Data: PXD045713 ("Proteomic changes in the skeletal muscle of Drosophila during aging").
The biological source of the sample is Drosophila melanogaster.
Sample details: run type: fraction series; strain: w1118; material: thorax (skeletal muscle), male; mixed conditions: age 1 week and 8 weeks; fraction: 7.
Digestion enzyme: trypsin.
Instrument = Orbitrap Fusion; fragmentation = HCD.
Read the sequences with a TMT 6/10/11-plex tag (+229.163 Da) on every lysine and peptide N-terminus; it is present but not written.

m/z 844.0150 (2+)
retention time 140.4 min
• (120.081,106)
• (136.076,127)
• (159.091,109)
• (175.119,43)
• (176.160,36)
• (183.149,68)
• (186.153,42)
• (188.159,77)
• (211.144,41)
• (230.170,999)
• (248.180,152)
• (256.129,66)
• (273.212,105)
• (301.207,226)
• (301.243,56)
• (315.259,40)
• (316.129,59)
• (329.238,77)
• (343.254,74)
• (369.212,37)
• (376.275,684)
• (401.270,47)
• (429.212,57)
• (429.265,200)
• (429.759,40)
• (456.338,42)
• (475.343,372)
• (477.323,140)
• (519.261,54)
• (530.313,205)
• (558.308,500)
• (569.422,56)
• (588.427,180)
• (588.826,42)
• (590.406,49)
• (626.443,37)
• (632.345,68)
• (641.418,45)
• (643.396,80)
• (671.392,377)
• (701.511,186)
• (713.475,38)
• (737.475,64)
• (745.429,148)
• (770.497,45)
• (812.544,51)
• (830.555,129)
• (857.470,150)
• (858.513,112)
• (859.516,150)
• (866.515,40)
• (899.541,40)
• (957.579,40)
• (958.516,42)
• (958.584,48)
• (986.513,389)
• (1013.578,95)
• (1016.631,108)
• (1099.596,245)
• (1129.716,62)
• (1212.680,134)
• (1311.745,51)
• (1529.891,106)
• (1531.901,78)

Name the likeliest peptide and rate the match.
AQELWELIVK
Confidence: 0.99

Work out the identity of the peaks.
cleaved tag at 230.170; y1 at 376.275; b3 at 558.308; b6 at 986.513; b4 at 671.392; y2 at 475.343; b7 at 1099.596; b1 at 301.207; a3 at 530.313; b2 at 429.265; y4 at 701.511; y3 at 588.427; b5 at 857.470; b8 at 1212.680; y5 at 830.555; Imm-W at 159.091; y6 at 1016.631; a1 at 273.212; a4 at 643.396; y7 at 1129.716; internal-WE at 316.129; internal-ELW at 429.212; y5-H2O at 812.544; b9 at 1311.745; a2 at 401.270; a6 at 958.516

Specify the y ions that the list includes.
y1, y2, y3, y4, y5, y6 and y7.

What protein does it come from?
Troponin T, skeletal muscle (up, P19351), residues 201 to 210 (not unique: other genes encoding it, 1).